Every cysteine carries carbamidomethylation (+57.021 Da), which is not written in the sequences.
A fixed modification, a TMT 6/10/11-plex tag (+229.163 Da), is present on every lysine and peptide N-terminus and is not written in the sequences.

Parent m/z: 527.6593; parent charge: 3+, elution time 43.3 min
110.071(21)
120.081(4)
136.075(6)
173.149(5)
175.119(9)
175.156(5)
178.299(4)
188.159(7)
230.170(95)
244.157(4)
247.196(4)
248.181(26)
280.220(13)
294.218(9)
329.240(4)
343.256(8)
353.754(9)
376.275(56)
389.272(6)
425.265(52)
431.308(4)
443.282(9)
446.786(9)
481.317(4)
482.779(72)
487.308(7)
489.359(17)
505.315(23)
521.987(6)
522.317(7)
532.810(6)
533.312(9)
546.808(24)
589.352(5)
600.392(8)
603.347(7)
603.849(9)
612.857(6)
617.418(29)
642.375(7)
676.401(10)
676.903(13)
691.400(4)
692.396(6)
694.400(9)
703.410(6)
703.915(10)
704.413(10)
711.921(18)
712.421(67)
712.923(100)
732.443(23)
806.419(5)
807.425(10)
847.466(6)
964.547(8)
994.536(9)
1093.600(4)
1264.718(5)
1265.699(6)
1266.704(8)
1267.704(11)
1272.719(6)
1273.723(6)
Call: KFDDQLK
Confidence: 0.99
Modifications: only the fixed ones
Theoretical neutral mass: 1579.9542 Da
Error: +1.2 ppm
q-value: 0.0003
Residues the ladder does not order: none
Peak labels: y1+ 376.275; y2+ 489.359; y3+ 617.418; y4+ 732.443; y5+ 847.466; y6+ 994.536; b1++ 294.218; b3++ 425.265; b4+ 964.547; b4++ 482.779; b5++ 546.808; b6++ 603.347; y3-NH3+ 600.392; p-NH3+++ 521.987; F immonium 120.081; cleaved tag 230.170; p-NH3+++ 13C 522.317; b6++ 13C 603.849

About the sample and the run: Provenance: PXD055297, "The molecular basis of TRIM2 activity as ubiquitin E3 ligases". Species in the dataset: Homo sapiens and Mus musculus. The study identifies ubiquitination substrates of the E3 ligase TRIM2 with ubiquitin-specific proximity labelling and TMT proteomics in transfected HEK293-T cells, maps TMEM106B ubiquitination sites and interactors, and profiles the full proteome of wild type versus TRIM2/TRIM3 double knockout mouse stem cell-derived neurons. Experimental condition: method: TMT isobaric labelling, high pH reversed-phase fractionation, nanoLC-MS/MS DDA; fraction: fraction 3. Digestion: trypsin. Fragmented using HCD.